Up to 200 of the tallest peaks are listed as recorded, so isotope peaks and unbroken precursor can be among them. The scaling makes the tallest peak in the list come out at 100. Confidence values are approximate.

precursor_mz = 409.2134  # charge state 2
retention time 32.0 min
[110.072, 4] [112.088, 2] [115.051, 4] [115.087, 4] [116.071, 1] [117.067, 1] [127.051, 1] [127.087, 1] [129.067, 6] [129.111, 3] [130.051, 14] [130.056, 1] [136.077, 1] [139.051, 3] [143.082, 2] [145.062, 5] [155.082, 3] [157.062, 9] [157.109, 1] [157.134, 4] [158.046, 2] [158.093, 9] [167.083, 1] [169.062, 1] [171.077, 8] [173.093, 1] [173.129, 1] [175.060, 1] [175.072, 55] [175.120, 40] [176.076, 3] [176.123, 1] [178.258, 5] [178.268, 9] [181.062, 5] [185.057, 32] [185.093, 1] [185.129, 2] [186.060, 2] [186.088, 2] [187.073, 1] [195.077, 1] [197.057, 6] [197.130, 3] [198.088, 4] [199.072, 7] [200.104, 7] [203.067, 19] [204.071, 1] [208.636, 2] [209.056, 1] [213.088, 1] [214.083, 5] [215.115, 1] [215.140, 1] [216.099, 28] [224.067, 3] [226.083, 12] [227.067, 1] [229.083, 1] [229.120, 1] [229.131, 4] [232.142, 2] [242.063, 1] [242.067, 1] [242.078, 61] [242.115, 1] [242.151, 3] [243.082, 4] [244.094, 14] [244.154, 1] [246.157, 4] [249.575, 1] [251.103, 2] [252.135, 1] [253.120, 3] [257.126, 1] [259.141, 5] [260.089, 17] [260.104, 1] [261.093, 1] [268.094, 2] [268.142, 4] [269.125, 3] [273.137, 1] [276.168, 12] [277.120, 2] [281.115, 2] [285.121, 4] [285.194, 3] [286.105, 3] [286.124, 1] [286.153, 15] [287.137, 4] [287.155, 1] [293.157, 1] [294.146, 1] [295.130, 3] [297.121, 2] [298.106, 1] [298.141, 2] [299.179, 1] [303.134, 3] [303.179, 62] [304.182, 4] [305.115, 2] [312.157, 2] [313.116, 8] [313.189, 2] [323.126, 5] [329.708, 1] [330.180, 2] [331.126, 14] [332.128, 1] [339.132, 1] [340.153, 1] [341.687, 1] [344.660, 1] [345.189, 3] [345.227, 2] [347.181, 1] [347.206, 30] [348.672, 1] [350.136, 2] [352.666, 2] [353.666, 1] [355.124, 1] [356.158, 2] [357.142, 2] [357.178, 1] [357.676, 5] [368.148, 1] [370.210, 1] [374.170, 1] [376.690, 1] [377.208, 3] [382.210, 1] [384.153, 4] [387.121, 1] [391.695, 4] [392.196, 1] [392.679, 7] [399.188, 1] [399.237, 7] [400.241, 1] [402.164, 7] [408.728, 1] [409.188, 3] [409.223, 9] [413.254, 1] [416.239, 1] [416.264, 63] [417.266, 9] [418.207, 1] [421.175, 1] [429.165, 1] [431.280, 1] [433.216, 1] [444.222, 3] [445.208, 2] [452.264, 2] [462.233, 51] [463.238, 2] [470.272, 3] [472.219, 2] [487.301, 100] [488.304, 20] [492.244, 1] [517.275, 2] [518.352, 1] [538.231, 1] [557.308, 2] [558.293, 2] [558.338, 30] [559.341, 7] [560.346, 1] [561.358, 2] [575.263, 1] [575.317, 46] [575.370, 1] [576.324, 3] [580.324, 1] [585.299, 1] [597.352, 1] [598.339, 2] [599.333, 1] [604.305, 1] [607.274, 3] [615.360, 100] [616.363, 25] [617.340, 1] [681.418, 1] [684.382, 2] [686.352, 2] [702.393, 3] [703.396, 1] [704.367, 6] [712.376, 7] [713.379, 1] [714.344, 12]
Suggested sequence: DSGAAIGAR (prob. 0.99)
Mods: none; Molecular formula: C32H56N12O13; Calculated monoisotopic mass: 816.4090 Da; Mass error: +4.0 ppm; Bonds covered: 8 of 8; Protein match: DNA-directed RNA polymerase subunit beta (rpoB, Q2K9M4); Taxon: Rhizobium etli
Ion assignments:
112.09,immonium R-NH3
115.09,internal AA-CO
117.07,internal SG-CO
127.05,internal SG-H2O
129.07,internal GA
143.08,internal AA
145.06,internal SG
157.11,y(1)-H2O
157.13,internal AI-CO
158.09,y(1)-NH3
175.07,a(2)
175.12,y(1)
176.08,a(2) iso1
176.12,y(1) iso1
185.06,b(2)-H2O
185.13,internal AI
186.06,b(2)-H2O iso1
198.09,internal SGA-H2O
200.10,internal GAA
203.07,b(2)
204.07,b(2) iso1
208.64,y(4)++
216.10,internal SGA
229.13,y(2)-NH3
242.08,b(3)-H2O
242.15,internal AIG
243.08,b(3)-H2O iso1
244.15,y(5)++
246.16,y(2)
260.09,b(3)
261.09,b(3) iso1
286.15,y(3)-NH3
287.14,internal SGAA
287.16,y(3)-NH3 iso1
303.13,a(4)
303.18,y(3)
304.18,y(3) iso1
313.12,b(4)-H2O
313.19,internal GAAI
331.13,b(4)
332.13,b(4) iso1
374.17,a(5)
384.15,b(5)-H2O
399.24,y(4)-NH3
400.24,y(4)-NH3 iso1
402.16,b(5)
416.26,y(4)
417.27,y(4) iso1
470.27,y(5)-NH3
487.30,y(5)
488.30,y(5) iso1
558.34,y(6)
559.34,y(6) iso1
560.35,y(6) iso2
598.34,y(7)-NH3
615.36,y(7)
616.36,y(7) iso1
684.38,y(8)-H2O
702.39,y(8)
703.40,y(8) iso1

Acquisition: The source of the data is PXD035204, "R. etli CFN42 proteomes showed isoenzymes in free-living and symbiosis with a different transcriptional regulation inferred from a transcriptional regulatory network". The sample derives from Rhizobium etli CFN 42. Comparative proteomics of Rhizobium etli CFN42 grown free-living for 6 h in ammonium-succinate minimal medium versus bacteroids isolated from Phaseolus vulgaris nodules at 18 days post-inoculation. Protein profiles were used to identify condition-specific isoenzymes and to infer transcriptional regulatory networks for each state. Recorded for this sample: strain: CFN42; material: bacteroids from root nodules; setting: symbiosis with Phaseolus vulgaris; time: 18 days post-inoculation. Digestion was done with trypsin. Instrument and fragmentation method: LTQ, HCD.